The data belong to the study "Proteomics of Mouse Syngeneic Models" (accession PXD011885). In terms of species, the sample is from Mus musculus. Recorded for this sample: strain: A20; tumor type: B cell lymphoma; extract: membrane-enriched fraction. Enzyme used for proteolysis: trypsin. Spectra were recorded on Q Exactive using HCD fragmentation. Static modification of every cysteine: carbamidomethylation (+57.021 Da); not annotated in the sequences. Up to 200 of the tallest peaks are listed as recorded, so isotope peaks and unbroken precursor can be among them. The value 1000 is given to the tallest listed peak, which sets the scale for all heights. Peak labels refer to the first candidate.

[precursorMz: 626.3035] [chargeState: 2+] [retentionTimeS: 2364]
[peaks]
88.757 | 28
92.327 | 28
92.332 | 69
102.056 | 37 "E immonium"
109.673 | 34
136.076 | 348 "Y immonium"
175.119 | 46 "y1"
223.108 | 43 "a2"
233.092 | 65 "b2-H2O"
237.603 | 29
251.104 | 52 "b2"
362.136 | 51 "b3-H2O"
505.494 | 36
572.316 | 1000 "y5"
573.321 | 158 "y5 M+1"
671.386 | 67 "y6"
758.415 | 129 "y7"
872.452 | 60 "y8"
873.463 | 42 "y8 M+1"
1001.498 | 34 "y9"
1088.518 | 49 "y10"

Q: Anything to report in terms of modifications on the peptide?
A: No, none.

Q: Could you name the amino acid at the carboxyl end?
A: Arginine, written R.

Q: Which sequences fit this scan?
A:
- YSENSVPATQR: secure, 99%

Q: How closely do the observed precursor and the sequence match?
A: Using the theoretical m/z of 626.3018, one obtains an error of +2.6 ppm.